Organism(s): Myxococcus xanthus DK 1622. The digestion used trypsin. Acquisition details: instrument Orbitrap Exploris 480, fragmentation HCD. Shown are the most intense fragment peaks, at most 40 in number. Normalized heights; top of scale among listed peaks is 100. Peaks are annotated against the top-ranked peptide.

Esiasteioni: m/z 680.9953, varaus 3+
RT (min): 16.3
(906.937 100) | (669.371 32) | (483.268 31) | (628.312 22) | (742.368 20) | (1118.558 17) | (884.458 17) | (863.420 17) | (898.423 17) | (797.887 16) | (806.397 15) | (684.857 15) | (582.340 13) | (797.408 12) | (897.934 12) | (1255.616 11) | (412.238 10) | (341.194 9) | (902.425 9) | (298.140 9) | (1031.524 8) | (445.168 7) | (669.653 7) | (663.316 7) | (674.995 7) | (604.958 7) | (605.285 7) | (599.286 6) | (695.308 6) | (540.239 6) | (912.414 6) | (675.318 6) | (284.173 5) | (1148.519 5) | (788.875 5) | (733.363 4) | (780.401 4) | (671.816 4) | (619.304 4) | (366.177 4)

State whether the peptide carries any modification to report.
Modifications to report: none.

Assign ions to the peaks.
y2: 284.173
b3-18: 298.140
y3: 341.194
int(DIH): 366.177
int(SNQD): 445.168
y5: 483.268
b5-18: 540.239
y6: 582.340
y17^3: 604.958
y12-18^2: 619.304
y12^2: 628.312
y7: 669.371
precursor-18^3: 674.995
precursor-17^3: 675.318
y13^2: 684.857
y14-18^2: 733.363
y14^2: 742.368
y8-17: 780.401
y15-17^2: 797.887
y15^2: 806.397
y16^2: 863.420
y9: 884.458
y17-18^2: 897.934
y17-17^2: 898.423
y17^2: 906.937
y10: 1031.524
y11: 1118.558
y12: 1255.616

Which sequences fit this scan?
EVSNQDIHSFSQSVAAGHK
Probability correct: 0.99